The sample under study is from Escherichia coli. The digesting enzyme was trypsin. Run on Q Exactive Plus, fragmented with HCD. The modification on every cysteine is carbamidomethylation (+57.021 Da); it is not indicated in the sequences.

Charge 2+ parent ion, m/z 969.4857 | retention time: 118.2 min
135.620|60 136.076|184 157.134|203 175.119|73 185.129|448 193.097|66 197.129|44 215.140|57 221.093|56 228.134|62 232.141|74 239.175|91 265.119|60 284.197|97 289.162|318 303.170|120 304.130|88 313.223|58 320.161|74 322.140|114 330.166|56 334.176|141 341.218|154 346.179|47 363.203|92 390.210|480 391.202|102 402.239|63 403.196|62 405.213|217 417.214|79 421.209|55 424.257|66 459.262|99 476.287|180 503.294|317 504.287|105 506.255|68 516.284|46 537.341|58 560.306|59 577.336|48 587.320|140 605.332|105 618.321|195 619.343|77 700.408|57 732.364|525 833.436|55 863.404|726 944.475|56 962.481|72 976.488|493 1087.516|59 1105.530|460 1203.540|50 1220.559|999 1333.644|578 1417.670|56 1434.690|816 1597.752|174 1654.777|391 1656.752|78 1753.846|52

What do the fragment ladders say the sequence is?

Precursor m/z 969.4857 at 2+ works out to 1936.957 Da neutral mass.

y series, C-terminal end first, starting from the mass of water plus a proton (19.018):
y1 175.119: +156.101 = R
y2 232.141: +57.022 = G
y3 289.162: +57.021 = G
y4 390.210: +101.048 = T
y5 503.294: +113.084 = L/I
y6 618.321: +115.027 = D
y7 732.364: +114.043 = N
y8 863.404: +131.040 = M
y9 976.488: +113.084 = L/I
y10 1105.530: +129.042 = E
y11 1220.559: +115.029 = D
y12 1333.644: +113.085 = L/I
y13 1434.690: +101.046 = T
y14 1597.752: +163.062 = Y
y15 1654.777: +57.025 = G
y16 1753.846: +99.069 = V
Last y ion to whole peptide (MH+): 184.12 = perhaps A + L/I (order unknown)

The b ladder begins at 1.007 (a proton) and is read from the N-terminus:
b2 185.129: +184.122 = perhaps A + L/I (order unknown)
b3 284.197: +99.068 = V
b4 341.218: +57.021 = G
b5 504.287: +163.069 = Y
b6 605.332: +101.045 = T
b8 833.436: +228.104 = perhaps D + L/I, or E + V, or M + P, or N + N (order unknown)
b9 962.481: +129.045 = E

Putting the steps together: <gap 184.122>VGYTLDELMNDLTGGR. This is not a full sequence. Leu and Ile weigh the same, so both are written L.

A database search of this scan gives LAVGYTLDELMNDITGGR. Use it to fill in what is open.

Gap 184.122 -> LA (184.121)
Peptide mass: 1936.956 Da (calculated).

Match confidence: very high, 99%
Fragment annotation: 175.119 y1 +R, 232.141 y2 +G, 289.162 y3 +G, 390.210 y4 +T, 503.294 y5 +I, 618.321 y6 +D, 732.364 y7 +N, 863.404 y8 +M, 976.488 y9 +L, 1105.530 y10 +E, 1220.559 y11 +D, 1333.644 y12 +L, 1434.690 y13 +T, 1597.752 y14 +Y, 1654.777 y15 +G, 1753.846 y16 +V, 185.129 b2 +LA, 284.197 b3 +V, 341.218 b4 +G, 504.287 b5 +Y, 605.332 b6 +T, 833.436 b8 +LD, 962.481 b9 +E, 1087.516 y10-H2O, 1203.540 y11-NH3, 587.320 b6-H2O, 700.408 b7-H2O, 944.475 b9-H2O, 1417.670 b13-H2O, 157.134 a2, 313.223 a4, 476.287 a5, 577.336 a6, 193.097 GY-CO internal, 197.129 TL-H2O internal, 215.140 TL internal, 221.093 GY internal, 228.134 AVG internal, 265.119 YT internal, 304.130 GYT-H2O internal, 320.161 VGY internal, 322.140 GYT internal, 330.166 TLD internal, 421.209 VGYT internal, 136.076 immonium Y